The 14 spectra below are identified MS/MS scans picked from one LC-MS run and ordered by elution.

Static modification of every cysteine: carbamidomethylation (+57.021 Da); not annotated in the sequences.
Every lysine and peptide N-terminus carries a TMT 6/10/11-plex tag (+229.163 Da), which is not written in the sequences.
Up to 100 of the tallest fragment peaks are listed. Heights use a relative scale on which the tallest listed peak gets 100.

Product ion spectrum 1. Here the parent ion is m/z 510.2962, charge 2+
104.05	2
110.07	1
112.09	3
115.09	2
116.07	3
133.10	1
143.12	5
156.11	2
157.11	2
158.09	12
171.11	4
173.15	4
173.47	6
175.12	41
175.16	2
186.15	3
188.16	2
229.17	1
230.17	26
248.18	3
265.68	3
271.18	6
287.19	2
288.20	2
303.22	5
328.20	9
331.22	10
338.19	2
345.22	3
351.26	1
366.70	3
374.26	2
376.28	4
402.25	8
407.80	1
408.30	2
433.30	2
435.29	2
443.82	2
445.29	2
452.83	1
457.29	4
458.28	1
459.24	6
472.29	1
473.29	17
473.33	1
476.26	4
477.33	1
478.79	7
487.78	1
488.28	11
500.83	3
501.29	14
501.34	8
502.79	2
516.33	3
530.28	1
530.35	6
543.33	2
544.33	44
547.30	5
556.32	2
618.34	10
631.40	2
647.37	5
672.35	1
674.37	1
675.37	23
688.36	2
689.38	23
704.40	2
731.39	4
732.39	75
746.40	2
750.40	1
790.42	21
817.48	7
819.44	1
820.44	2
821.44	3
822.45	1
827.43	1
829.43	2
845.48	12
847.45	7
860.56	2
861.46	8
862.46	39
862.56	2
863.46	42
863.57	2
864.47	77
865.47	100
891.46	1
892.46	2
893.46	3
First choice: TAAAMGIR - 0.99
Labelled peaks:
104.05: immonium M
112.09: immonium R-NH3
143.12: internal-GI-CO
157.11: y1-H2O+
158.09: y1-NH3+
171.11: internal-GI
175.12: y1+
230.17: tag ion
271.18: y2-NH3+
288.20: y2+
303.22: a1+
328.20: y3-NH3+
331.22: b1+
345.22: y3+
374.26: a2+
402.25: b2+
445.29: a3+
459.24: y4-NH3+
473.29: b3+
476.26: y4+
501.29: precursor-H2O++
516.33: a4+
530.28: y5-NH3+
544.33: b4+
547.30: y5+
618.34: y6+
647.37: a5+
672.35: y7-NH3+
675.37: b5+
689.38: y7+
704.40: a6+
732.39: b6+
817.48: a7+
845.48: b7+

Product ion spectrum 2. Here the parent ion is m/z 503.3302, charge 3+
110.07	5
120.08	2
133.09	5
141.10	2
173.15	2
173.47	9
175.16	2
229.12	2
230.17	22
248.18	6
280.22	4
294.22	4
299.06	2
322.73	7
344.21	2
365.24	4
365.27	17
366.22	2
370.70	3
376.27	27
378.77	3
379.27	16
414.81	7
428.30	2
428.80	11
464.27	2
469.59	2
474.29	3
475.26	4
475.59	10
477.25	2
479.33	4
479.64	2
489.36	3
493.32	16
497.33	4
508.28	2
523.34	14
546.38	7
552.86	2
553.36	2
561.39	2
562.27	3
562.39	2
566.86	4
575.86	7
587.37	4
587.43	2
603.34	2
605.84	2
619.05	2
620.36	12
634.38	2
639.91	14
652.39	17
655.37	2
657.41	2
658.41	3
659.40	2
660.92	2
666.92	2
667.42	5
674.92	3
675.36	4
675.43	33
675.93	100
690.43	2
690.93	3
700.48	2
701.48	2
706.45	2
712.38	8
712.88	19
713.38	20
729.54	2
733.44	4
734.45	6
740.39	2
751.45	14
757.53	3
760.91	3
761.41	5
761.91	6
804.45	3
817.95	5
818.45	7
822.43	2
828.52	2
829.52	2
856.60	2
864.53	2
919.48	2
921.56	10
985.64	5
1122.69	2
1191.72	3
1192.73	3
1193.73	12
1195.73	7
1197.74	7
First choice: KGLVEFK - 0.99
Labelled peaks:
120.08: immonium F
230.17: tag ion
294.22: b1++
322.73: b2++
376.27: y1+
379.27: b3++
428.80: b4++
493.32: b5++
497.33: precursor-H2O+++
523.34: y2+
566.86: b6++
587.43: b1+
634.38: y3-H2O+
652.39: y3+
729.54: a3+
733.44: y4-H2O+
751.45: y4+
757.53: b3+
856.60: b4+
864.53: y5+
921.56: y6+
985.64: b5+

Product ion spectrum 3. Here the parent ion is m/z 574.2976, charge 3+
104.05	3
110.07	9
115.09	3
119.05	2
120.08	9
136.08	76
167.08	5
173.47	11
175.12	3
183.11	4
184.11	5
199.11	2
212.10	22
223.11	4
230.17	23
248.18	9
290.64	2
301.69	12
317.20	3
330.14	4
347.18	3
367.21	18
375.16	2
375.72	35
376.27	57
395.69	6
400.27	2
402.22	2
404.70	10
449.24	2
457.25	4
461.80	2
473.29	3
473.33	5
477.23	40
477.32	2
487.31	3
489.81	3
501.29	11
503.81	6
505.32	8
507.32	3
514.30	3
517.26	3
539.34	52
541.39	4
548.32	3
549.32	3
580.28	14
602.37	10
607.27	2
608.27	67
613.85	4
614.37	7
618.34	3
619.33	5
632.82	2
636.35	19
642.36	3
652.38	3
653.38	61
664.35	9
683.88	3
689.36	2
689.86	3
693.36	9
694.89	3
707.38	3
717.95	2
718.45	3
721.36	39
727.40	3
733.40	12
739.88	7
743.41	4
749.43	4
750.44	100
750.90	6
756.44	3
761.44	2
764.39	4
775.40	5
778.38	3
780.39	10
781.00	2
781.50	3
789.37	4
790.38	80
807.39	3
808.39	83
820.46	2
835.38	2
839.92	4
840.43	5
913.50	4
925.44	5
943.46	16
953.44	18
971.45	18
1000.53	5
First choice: SCMISYPNYK - 0.99
Labelled peaks:
104.05: immonium M
136.08: immonium Y
184.11: internal-PN-CO
212.10: internal-PN
230.17: tag ion
317.20: b1+
367.21: y4-NH3++
375.16: internal-YPN
375.72: y4++
376.27: y1+
449.24: a2+
457.25: y5++
477.23: b2+
539.34: y2+
580.28: a3+
608.27: b3+
636.35: y3-NH3+
653.38: y3+
693.36: a4+
721.36: b4+
733.40: y4-NH3+
750.44: y4+
780.39: a5+
790.38: b5-H2O+
808.39: b5+
913.50: y5+
943.46: a6+
953.44: b6-H2O+
971.45: b6+
1000.53: y6+

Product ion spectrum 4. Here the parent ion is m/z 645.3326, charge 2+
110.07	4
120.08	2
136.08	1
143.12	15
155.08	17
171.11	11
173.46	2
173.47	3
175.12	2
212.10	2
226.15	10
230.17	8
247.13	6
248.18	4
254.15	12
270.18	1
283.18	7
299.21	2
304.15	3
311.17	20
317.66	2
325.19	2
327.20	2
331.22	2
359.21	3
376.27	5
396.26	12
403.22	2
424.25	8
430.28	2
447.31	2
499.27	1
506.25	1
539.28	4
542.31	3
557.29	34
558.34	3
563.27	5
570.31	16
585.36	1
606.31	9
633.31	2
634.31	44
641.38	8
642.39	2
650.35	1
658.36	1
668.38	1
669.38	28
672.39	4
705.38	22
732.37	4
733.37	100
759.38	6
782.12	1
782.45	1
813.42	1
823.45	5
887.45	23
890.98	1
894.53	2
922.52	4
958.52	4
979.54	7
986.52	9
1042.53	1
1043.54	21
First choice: EM[Oxidation]GAVPGVGLD - 0.99
Labelled peaks:
143.12: internal-AV-CO
155.08: internal-PG
171.11: internal-AV
230.17: tag ion
247.13: y2+
254.15: internal-VPG
270.18: internal-VGL
304.15: y3+
311.17: internal-PGVG
325.19: internal-GAVP
327.20: internal-GVGL
331.22: a1+
359.21: b1+
403.22: y4+
424.25: internal-PGVGL
499.27: b3-CH4SO+
506.25: b2+
539.28: y6-H2O+
557.29: y6+
563.27: b3+
570.31: b4-CH4SO+
606.31: a4+
634.31: b4+
669.38: b5-CH4SO+
705.38: a5+
733.37: b5+
823.45: b7-CH4SO+
887.45: b7+
922.52: b8-CH4SO+
958.52: a8+
979.54: b9-CH4SO+
986.52: b8+
1043.54: b9+

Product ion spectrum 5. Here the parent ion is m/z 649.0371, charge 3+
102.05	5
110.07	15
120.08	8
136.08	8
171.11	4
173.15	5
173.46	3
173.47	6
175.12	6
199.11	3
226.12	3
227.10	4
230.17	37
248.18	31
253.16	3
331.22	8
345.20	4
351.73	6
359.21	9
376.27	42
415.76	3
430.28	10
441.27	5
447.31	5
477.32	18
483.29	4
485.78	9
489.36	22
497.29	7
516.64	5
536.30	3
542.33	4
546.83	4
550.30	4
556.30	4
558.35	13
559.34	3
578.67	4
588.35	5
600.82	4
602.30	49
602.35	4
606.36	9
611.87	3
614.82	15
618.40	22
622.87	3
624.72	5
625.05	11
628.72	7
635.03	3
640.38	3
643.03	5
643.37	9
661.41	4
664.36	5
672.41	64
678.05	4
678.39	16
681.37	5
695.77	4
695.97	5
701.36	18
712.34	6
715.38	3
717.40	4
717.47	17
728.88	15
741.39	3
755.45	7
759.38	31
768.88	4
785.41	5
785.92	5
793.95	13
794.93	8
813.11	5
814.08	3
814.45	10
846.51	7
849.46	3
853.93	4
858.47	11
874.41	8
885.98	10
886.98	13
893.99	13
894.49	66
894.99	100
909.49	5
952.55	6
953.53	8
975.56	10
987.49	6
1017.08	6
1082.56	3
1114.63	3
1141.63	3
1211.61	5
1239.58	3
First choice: EQDVLREEVELK - 0.99
Labelled peaks:
102.05: immonium E
230.17: tag ion
331.22: a1+
359.21: b1+
376.27: y1+
485.78: b6++
489.36: y2+
550.30: b7++
602.30: b3+
614.82: b8++
618.40: y3+
622.87: y8++
643.03: precursor-H2O+++
643.37: precursor-NH3+++
664.36: b9++
672.41: y9++
701.36: b4+
717.47: y4+
728.88: b10++
785.41: b11++
785.92: b11++ isotope
793.95: y11++
814.45: b5+
846.51: y5+
952.55: b6-H2O+
953.53: b6-NH3+
975.56: y6+
1082.56: b7-NH3+
1114.63: y7-NH3+
1211.61: b8-NH3+

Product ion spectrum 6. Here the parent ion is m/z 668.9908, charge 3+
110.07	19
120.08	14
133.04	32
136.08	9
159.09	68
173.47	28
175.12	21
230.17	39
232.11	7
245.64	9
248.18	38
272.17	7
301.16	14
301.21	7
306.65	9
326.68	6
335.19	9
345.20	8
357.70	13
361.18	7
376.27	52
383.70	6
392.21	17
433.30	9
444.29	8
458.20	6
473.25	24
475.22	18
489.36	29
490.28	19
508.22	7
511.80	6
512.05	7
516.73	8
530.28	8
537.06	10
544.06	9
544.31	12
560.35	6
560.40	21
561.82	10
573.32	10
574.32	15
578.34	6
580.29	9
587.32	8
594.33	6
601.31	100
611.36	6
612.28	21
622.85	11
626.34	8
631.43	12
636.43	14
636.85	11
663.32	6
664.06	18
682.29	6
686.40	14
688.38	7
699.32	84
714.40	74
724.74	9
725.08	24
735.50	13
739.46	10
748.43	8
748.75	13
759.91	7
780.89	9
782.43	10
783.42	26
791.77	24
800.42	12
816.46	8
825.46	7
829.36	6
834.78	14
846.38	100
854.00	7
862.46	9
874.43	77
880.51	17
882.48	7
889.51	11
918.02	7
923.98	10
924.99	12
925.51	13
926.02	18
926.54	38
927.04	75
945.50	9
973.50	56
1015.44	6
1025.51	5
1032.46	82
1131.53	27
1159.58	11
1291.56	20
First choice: DQQICVWFSHNGER - 0.99
Labelled peaks:
110.07: immonium H
120.08: immonium F
133.04: immonium C(cam)
159.09: immonium W
175.12: y1+
230.17: tag ion
306.65: y5++
345.20: b1+
361.18: y3+
458.20: y4-NH3+
473.25: b2+
475.22: y4+
508.22: y8-NH3++
516.73: y8++
573.32: a3+
601.31: b3+
612.28: y5+
663.32: precursor-NH3+++
682.29: y6-NH3+
699.32: y6+
714.40: b4+
829.36: y7-NH3+
846.38: y7+
874.43: b5+
945.50: a6+
973.50: b6+
1015.44: y8-NH3+
1032.46: y8+
1131.53: y9+
1159.58: b7+
1291.56: y10+

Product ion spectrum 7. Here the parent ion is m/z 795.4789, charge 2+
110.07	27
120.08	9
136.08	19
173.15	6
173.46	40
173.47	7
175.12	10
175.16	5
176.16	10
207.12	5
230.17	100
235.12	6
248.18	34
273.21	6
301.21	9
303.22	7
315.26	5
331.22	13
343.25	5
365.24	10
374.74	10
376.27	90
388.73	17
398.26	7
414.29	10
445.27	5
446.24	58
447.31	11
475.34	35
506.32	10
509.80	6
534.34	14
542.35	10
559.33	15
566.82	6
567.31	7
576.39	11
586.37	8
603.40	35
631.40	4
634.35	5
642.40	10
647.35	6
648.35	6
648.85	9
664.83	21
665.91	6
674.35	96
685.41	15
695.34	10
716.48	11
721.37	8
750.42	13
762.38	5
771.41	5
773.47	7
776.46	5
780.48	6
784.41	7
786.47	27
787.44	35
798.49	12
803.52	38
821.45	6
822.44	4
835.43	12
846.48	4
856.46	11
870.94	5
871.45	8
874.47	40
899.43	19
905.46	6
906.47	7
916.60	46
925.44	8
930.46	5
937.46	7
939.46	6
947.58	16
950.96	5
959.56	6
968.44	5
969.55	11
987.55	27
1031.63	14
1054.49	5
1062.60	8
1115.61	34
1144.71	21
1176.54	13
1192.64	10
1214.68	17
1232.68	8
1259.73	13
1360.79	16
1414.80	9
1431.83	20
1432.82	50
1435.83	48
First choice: TDLDISIQVK - 0.99
Labelled peaks:
230.17: tag ion
303.22: a1+
331.22: b1+
376.27: y1+
446.24: b2+
475.34: y2+
559.33: b3+
586.37: y3-NH3+
603.40: y3+
674.35: b4+
716.48: y4+
786.47: precursor-H2O++
787.44: b5+
803.52: y5+
846.48: a6+
856.46: b6-H2O+
874.47: b6+
916.60: y6+
959.56: a7+
969.55: b7-H2O+
987.55: b7+
1031.63: y7+
1115.61: b8+
1144.71: y8+
1214.68: b9+
1259.73: y9+

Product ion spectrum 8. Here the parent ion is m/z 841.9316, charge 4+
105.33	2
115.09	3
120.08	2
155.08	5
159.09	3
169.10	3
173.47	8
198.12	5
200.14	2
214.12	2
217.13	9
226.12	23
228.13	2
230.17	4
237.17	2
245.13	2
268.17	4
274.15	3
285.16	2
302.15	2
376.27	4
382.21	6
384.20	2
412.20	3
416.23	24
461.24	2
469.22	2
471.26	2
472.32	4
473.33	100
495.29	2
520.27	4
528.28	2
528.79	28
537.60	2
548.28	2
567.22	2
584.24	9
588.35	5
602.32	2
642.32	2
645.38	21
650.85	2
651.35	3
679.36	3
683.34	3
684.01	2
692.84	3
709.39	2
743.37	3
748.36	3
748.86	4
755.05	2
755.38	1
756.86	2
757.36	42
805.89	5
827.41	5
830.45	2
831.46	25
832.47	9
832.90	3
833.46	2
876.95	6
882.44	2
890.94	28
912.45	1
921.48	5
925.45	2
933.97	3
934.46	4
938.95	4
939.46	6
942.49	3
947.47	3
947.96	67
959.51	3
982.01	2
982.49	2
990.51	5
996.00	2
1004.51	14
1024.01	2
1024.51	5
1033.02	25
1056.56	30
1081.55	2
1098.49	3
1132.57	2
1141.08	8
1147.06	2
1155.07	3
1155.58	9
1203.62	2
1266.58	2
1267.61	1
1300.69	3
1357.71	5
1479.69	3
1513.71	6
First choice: ADHRPDFTNTEPAVNIGPFPQWGDPK - 0.99
Labelled peaks:
120.08: immonium F
155.08: internal-GP
159.09: immonium W
169.10: internal-PA
198.12: internal-PQ-CO
200.14: internal-NI-CO
214.12: internal-VN
217.13: internal-PF-CO
226.12: internal-PQ
228.13: internal-NI
230.17: tag ion
237.17: y2++
245.13: internal-PF
268.17: internal-PAV
285.16: internal-AVN
302.15: internal-GPF
376.27: y1+
382.21: internal-PAVN
412.20: internal-PQW
416.23: b2+
461.24: b6++
469.22: internal-PQWG
471.26: y6-H2O++
473.33: y2+
495.29: internal-PAVNI
520.27: y7-NH3++
528.79: y7++
537.60: b12+++
584.24: internal-PQWGD
588.35: y3+
602.32: y8++
642.32: b9++
645.38: y4+
650.85: y9++
651.35: y9++ isotope
679.36: y10++
692.84: b10++
709.39: b4+
748.36: b11-H2O++
748.86: b11-NH3++
757.36: b11++
805.89: b12++
831.46: y5+
832.90: b13-NH3++
882.44: b14-NH3++
890.94: b14++
921.48: b6+
938.95: b15-H2O++
939.46: b15-NH3++
942.49: y6-NH3+
947.96: b15++
959.51: y6+
996.00: b16-NH3++
1004.51: b16++
1024.01: b17-H2O++
1024.51: b17-NH3++
1033.02: b17++
1056.56: y7+
1081.55: b18++
1155.07: b19++
1155.58: b19++ isotope
1203.62: y8+
1300.69: y9+
1357.71: y10+
1513.71: b11+

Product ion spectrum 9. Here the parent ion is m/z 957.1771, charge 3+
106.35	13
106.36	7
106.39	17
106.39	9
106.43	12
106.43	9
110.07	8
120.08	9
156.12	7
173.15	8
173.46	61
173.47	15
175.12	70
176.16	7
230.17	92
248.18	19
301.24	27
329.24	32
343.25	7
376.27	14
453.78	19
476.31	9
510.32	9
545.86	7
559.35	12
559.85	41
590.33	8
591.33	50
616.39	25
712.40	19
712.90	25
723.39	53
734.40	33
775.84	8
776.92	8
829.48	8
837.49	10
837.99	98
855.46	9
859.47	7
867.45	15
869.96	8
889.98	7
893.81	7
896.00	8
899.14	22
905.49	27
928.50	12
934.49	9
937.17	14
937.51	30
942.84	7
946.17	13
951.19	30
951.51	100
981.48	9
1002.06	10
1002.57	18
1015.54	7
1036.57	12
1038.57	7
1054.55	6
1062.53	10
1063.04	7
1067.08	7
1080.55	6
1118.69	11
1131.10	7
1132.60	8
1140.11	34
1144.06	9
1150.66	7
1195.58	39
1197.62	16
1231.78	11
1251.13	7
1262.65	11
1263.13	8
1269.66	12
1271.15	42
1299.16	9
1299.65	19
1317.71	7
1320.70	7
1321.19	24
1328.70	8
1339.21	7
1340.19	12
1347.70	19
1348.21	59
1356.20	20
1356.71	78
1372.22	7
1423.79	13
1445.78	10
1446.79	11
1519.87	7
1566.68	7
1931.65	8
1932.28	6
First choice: VFDFENVDKWEQNKLDR - 0.90
Labelled peaks:
120.08: immonium F
175.12: y1+
230.17: tag ion
301.24: a1+
329.24: b1+
476.31: b2+
591.33: b3+
776.92: b9++
829.48: y9-NH3++
837.99: y9++
867.45: b5+
869.96: b10++
934.49: b11++
951.19: precursor-H2O+++
951.51: precursor-NH3+++
981.48: b6+
1002.06: y12++
1080.55: b7+
1131.10: y14-H2O++
1140.11: y14++
1195.58: b8+
1197.62: y15++
1262.65: y16-NH3++
1271.15: y16++
1317.71: y8+
1339.21: b16-H2O++
1348.21: b16++

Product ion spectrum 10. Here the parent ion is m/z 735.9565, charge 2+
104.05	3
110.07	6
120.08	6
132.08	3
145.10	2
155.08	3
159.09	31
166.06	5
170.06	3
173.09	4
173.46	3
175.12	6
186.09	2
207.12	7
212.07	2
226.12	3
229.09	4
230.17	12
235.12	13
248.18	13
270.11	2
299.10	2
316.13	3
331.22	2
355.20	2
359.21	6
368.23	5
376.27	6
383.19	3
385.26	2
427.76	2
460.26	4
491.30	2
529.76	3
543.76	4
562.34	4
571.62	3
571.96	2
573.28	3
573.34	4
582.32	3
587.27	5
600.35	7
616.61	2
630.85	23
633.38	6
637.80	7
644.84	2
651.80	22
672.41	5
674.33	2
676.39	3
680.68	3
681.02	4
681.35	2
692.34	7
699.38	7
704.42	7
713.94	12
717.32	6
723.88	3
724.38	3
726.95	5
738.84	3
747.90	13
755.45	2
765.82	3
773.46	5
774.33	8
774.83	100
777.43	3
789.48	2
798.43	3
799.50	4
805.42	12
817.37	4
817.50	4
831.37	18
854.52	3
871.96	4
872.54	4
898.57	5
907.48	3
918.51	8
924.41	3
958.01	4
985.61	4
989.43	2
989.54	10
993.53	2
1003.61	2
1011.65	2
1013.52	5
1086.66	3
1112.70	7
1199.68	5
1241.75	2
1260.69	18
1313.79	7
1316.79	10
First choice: ETIVTVLTPIR - 0.90
Labelled peaks:
175.12: y1+
230.17: tag ion
331.22: a1+
359.21: b1+
368.23: y3-NH3+
385.26: y3+
460.26: b2+
573.34: b3+
672.41: b4+
726.95: precursor-H2O++
755.45: b5-H2O+
773.46: b5+
799.50: y7+
854.52: b6-H2O+
898.57: y8+
985.61: b7+
1011.65: y9+
1086.66: b8+
1112.70: y10+

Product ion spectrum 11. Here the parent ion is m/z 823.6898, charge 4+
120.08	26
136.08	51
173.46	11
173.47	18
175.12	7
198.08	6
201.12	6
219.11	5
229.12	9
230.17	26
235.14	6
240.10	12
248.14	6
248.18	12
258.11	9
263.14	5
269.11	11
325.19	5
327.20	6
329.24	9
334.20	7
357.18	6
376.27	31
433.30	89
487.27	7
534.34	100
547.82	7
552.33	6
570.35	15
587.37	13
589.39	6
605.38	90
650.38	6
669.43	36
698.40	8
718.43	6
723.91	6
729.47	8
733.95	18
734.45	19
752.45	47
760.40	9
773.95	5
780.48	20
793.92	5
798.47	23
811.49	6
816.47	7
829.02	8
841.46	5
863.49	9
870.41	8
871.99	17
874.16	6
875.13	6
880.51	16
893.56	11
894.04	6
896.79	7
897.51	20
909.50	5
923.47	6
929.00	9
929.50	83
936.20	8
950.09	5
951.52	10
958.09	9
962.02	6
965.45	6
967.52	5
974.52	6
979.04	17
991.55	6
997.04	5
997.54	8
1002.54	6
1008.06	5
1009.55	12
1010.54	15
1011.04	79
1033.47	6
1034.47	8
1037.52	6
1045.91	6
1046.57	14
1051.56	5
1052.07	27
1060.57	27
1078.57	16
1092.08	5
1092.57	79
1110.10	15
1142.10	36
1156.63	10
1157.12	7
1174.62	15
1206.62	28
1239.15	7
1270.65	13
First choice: VGPSPLLSKEEM[Oxidation]DYYVEQFATGK - 0.99
Labelled peaks:
120.08: immonium F
136.08: immonium Y
201.12: internal-LS
219.11: internal-FA
229.12: internal-VE
230.17: tag ion
235.14: internal-YV-CO
240.10: internal-EQ-H2O
258.11: internal-EQ
263.14: internal-YV
329.24: b1+
357.18: internal-VEQ
376.27: y1+
433.30: y2+
534.34: y3+
552.33: b4-H2O+
570.35: b4+
587.37: y4-H2O+
605.38: y4+
669.43: b9++
733.95: b10++
734.45: y5-H2O+
752.45: y5+
780.48: b6+
798.47: b11++
863.49: y6-NH3+
871.99: b12++
880.51: y6+
893.56: b7+
929.50: b13++
991.55: y7-H2O+
1009.55: y7+
1011.04: b14++
1092.57: b15++
1142.10: b16++
1206.62: b17++
1270.65: b18++

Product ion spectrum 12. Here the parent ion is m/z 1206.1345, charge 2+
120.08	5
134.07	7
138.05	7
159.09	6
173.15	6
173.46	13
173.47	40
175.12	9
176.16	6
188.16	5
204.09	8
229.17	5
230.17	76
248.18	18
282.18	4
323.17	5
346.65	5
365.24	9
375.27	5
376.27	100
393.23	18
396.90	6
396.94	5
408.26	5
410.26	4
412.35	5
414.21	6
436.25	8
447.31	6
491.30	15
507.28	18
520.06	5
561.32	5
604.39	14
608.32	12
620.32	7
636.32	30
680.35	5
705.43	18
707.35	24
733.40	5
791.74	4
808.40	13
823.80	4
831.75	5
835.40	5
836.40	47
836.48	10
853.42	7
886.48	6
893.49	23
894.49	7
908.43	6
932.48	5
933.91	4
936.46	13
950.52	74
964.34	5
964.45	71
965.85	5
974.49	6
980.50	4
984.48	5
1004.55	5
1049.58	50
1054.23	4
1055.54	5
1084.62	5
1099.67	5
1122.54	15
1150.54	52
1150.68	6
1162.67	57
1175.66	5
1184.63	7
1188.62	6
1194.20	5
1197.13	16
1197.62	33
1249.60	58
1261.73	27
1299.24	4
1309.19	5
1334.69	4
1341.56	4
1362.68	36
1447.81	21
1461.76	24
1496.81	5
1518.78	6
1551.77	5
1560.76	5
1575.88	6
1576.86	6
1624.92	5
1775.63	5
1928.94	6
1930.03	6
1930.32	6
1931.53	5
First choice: YNEAEQWVIVGGMTLDK - 0.99
Labelled peaks:
159.09: immonium W
230.17: tag ion
365.24: a1+
376.27: y1+
393.23: b1+
414.21: internal-QWV
491.30: y2+
507.28: b2+
604.39: y3+
608.32: a3+
636.32: b3+
705.43: y4+
707.35: b4+
808.40: a5+
836.40: b5+
836.48: y5+
893.49: y6+
936.46: a6+
950.52: y7+
964.45: b6+
1049.58: y8+
1122.54: a7+
1150.54: b7+
1162.67: y9+
1197.13: precursor-H2O++
1197.62: precursor-NH3++
1249.60: b8+
1261.73: y10+
1334.69: a9+
1362.68: b9+
1447.81: y11+
1461.76: b10+
1518.78: b11+
1575.88: y12+

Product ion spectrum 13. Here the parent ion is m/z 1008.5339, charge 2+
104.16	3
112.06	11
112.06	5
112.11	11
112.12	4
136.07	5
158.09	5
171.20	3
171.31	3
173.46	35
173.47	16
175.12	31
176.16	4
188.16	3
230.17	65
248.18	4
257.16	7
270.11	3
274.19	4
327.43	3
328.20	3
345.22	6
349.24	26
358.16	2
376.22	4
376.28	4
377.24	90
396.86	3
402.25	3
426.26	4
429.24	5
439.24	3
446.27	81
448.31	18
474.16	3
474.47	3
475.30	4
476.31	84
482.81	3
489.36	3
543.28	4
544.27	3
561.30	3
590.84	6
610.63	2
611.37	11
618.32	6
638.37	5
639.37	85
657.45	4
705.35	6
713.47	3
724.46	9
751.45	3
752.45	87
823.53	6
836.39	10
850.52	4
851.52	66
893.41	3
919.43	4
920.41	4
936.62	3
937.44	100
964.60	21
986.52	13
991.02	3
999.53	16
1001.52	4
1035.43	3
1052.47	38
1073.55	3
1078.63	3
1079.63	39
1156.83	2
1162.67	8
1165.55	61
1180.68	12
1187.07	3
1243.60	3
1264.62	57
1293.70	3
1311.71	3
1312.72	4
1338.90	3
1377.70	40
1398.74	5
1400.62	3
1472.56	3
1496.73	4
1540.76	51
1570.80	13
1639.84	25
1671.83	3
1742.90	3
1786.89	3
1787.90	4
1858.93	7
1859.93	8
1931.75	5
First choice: FVYLVLDTMSGDTAVR - 0.99
Labelled peaks:
136.07: immonium Y
158.09: y1-NH3+
175.12: y1+
230.17: tag ion
257.16: y2-NH3+
274.19: y2+
328.20: y3-NH3+
345.22: y3+
349.24: a1+
376.22: internal-VYL
377.24: b1+
429.24: y4-NH3+
446.27: y4+
448.31: a2+
476.31: b2+
543.28: y5-H2O+
544.27: y5-NH3+
561.30: y5+
611.37: a3+
618.32: y6+
639.37: b3+
705.35: y7+
724.46: a4+
752.45: b4+
823.53: a5+
836.39: y8+
851.52: b5+
919.43: y9-H2O+
920.41: y9-NH3+
937.44: y9+
964.60: b6+
999.53: precursor-H2O++
1035.43: y10-NH3+
1052.47: y10+
1079.63: b7+
1162.67: b8-H2O+
1165.55: y11+
1180.68: b8+
1264.62: y12+
1293.70: b9-H2O+
1311.71: b9+
1312.72: b9+ isotope
1377.70: y13+
1398.74: b10+
1540.76: y14+
1570.80: b12+
1639.84: y15+
1671.83: b13+
1742.90: b14+

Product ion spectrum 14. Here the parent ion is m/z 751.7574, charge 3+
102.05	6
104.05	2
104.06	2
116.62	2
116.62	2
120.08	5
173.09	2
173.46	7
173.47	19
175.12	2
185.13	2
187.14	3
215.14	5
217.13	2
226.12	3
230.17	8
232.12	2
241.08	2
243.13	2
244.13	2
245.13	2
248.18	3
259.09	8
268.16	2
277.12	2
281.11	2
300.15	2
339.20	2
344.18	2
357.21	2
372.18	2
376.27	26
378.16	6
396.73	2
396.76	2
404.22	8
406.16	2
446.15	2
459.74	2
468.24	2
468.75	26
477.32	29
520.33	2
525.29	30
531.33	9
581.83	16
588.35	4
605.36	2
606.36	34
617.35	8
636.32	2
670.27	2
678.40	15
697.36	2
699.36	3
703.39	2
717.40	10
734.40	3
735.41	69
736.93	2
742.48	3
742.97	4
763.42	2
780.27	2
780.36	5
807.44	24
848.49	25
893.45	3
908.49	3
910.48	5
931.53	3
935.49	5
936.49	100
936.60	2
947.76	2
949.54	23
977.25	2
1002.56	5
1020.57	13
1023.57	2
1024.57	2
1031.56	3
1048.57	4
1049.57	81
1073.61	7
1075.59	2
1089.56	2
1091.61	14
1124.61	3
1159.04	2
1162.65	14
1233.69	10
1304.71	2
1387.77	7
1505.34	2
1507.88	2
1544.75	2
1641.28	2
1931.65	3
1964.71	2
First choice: TSLFEELIAATIEETK - 0.99
Labelled peaks:
102.05: immonium E
120.08: immonium F
173.09: internal-AT
185.13: internal-IA
187.14: internal-TI-CO
215.14: internal-TI
226.12: internal-AAT-H2O
230.17: tag ion
241.08: internal-EE-H2O
243.13: internal-EL
244.13: internal-AAT
259.09: internal-EE
277.12: internal-FE
344.18: internal-TIE
357.21: internal-IAAT
372.18: internal-EEL
376.27: y1+
406.16: internal-FEE
477.32: y2+
531.33: b3+
588.35: y3-H2O+
606.36: y3+
678.40: b4+
717.40: y4-H2O+
735.41: y4+
807.44: b5+
848.49: y5+
908.49: a6+
931.53: y6-H2O+
936.49: b6+
949.54: y6+
1002.56: y7-H2O+
1020.57: y7+
1031.56: b7-H2O+
1049.57: b7+
1073.61: y8-H2O+
1091.61: y8+
1162.65: b8+
1233.69: b9+
1387.77: b11-H2O+

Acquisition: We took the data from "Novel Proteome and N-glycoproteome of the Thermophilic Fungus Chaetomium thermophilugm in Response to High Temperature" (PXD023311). Sample origin: Thermochaetoides thermophila. Experimental condition: strain: CGMCC 3.17990; material: mycelium; medium: CCM medium; time: 3 days growth; temperature: 30, 50 and 55 °C mixed in one TMT set; fraction: 3. Proteolysis: trypsin. Fragmentation by HCD; spectra measured on Q Exactive Plus.